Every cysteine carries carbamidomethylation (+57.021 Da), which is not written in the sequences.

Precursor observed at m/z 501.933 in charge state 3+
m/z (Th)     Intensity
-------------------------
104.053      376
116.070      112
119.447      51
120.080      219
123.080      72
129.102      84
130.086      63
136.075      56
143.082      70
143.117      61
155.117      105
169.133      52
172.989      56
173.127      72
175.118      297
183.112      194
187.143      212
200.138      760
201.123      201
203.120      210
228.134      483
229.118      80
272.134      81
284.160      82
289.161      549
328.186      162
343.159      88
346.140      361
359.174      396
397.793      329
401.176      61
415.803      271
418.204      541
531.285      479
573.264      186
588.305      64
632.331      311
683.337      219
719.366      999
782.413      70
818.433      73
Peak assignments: y1 +R (175.118); y2 +N (289.161); y3 +E (418.204); y4 +L (531.285); y5 +T (632.331); y6 +S (719.366); y7 +V (818.433); b2 +NL (228.134); b3 +M (359.174); b5 +VD (573.264); y2-NH3 (272.134); y3-NH3 (401.176); a2 (200.138); int(DL-CO) (201.123); int(DL) (229.118); int(VDL) (328.186); int(MVD) (346.140); imm(M) (104.053)
First choice: NLMVDLVSTLENR
Probability: 0.99
Modified residues: none | Molecular formula: C63H110N18O22S | Monoisotopic mass: 1502.7763 Da | Matched intensity: 69% | Backbone bonds with an ion: 10 of 12 | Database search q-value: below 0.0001

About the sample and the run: The biological source of the sample is Glycine max. Sample details: material: leaf; setting: growth chamber, vermiculite; time: 28 days after planting. Proteins were cut into peptides with trypsin. The spectra were recorded on Q Exactive HF.